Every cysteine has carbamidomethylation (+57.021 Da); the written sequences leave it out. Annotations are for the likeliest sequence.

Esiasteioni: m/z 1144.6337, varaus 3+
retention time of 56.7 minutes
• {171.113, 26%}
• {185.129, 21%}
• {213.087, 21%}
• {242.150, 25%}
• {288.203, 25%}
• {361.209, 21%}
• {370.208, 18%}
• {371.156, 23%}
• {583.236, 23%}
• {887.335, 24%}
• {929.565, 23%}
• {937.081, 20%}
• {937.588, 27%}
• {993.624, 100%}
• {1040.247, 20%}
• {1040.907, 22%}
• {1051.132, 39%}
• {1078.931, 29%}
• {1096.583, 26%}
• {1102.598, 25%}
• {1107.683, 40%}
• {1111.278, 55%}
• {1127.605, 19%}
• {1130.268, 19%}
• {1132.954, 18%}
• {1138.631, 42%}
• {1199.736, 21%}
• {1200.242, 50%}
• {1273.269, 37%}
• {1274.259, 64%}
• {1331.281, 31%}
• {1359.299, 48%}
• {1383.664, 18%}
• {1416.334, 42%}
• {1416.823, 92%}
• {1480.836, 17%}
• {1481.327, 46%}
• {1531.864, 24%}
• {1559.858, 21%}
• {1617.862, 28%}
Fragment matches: {"y17(2+)": 937.081, "y18(2+) +L": 993.624, "y19(2+) +D": 1051.132, "y20(2+) +L": 1107.683, "y22(2+) +LA": 1199.736, "y23(2+) +F": 1273.269, "y25(2+) +GD": 1359.299, "y26(2+) +N": 1416.334, "y27(2+) +E": 1480.836, "y29(2+) +GT": 1559.858, "y29(3+)": 1040.247, "b4": 371.156, "b9": 887.335, "b6-H2O": 583.236, "a2": 171.113, "p-H2O(3+)": 1138.631, "internal-LA": 185.129, "internal-PD": 213.087, "y17(2+) iso1": 937.588, "y22(2+) iso1": 1200.242, "y27(2+) iso1": 1481.327}
Best candidate: TPDGTENGDFLALDLGGTNFRVLLVKIRSGKK
Probability: 0.90
Modified residues: none
Molecular formula: C152H251N43O47
Theoretical neutral mass: 3430.8573 Da
Matched intensity: 55%
Protein: Hexokinase-1 (HK1, P19367)
Residues: 519-550
Residues whose order the peaks leave open: T1-D3, G8-D9, L11-A12, G16-K32

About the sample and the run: The sample originates from Homo sapiens. Digestion was done with trypsin. MS/MS fragmentation: HCD.